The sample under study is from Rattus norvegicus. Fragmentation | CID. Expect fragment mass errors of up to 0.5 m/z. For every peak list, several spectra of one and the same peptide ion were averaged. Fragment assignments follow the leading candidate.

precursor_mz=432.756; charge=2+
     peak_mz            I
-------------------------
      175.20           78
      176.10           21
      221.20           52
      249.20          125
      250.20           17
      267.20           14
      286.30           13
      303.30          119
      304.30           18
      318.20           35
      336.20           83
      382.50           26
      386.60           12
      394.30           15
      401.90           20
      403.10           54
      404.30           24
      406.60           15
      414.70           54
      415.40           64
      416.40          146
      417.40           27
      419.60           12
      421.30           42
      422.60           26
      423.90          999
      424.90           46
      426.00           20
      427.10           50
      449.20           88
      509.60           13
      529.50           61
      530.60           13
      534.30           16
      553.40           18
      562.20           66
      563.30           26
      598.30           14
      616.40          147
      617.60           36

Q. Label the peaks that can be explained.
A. 175.20 is y1, 303.30 is y2, 416.40 is y3, 529.50 is y4, 616.40 is y5, 249.20 is b2, 336.20 is b3, 449.20 is b4, 318.20 is b3-H2O, 221.20 is a2, 421.30 is a4, 423.90 is p-H2O(2+), 417.40 is y3 13C, 530.60 is y4 13C, 617.60 is y5 13C

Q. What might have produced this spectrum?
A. Q[Gln->pyro-Glu]HSLLKR, probability 90%; else PHTLLQR, probability 5%

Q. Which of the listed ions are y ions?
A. y1, y2, y3, y4 and y5.

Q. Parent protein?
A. Small ribosomal subunit protein uS19 (Rps15, P62845), residues 53 to 59.